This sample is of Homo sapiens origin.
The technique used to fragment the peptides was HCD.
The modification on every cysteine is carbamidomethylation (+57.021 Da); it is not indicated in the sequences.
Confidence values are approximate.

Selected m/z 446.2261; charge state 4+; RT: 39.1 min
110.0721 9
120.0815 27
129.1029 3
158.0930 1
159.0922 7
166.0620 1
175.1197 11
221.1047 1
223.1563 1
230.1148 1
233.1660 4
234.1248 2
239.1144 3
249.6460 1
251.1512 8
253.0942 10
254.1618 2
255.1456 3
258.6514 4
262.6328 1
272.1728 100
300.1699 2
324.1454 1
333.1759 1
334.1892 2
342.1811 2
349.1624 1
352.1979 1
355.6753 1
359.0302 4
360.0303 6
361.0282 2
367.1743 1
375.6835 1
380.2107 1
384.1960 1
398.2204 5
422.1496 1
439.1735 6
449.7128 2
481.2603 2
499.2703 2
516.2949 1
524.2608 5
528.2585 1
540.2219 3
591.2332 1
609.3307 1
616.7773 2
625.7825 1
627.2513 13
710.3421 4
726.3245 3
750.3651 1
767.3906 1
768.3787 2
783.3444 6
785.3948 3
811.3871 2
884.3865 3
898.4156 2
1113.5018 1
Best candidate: FLHTQTGVSTWHDPR (very strong, 99%)
PTMs: none
Mass error: +6.0 ppm
Share of listed intensity explained: 79%
Neutral mass: 1780.875 Da
Order not shown by the fragments: F1-H3, Q5-G7, H12-D13
Matched peaks:
110.0721 9 Imm-H
120.0815 27 Imm-F
129.1029 3 ?
158.0930 1 y1-NH3
159.0922 7 Imm-W
166.0620 1 ?
175.1197 11 y1
221.1047 1 internal HT-H2O
223.1563 1 internal LH-CO
230.1148 1 internal TQ
233.1660 4 a2
234.1248 2 ?
239.1144 3 internal HT
249.6460 1 ?
251.1512 8 internal LH
253.0942 10 internal HD
254.1618 2 y2-H2O
255.1456 3 y2-NH3
258.6514 4 ?
262.6328 1 y4 2+
272.1728 100 y2
300.1699 2 ?
324.1454 1 internal WH
333.1759 1 ?
334.1892 2 internal LHT-H2O
342.1811 2 ?
349.1624 1 internal HTQ-H2O
352.1979 1 internal LHT
355.6753 1 y5 2+
359.0302 4 ?
360.0303 6 ?
361.0282 2 ?
367.1743 1 internal HTQ
375.6835 1 ?
380.2107 1 b3-H2O
384.1960 1 b7-H2O 2+
398.2204 5 b3
422.1496 1 ?
439.1735 6 internal WHD
449.7128 2 y7 2+
481.2603 2 b4-H2O
499.2703 2 b4
516.2949 1 ?
524.2608 5 y4
528.2585 1 b10-NH3 2+
540.2219 3 internal TWHD
591.2332 1 ?
609.3307 1 ?
616.7773 2 ?
625.7825 1 ?
627.2513 13 ?
710.3421 4 y5
726.3245 3 ?
750.3651 1 ?
767.3906 1 b7-H2O
768.3787 2 b7-NH3
783.3444 6 ?
785.3948 3 b7
811.3871 2 y6
884.3865 3 ?
898.4156 2 y7
1113.5018 1 ?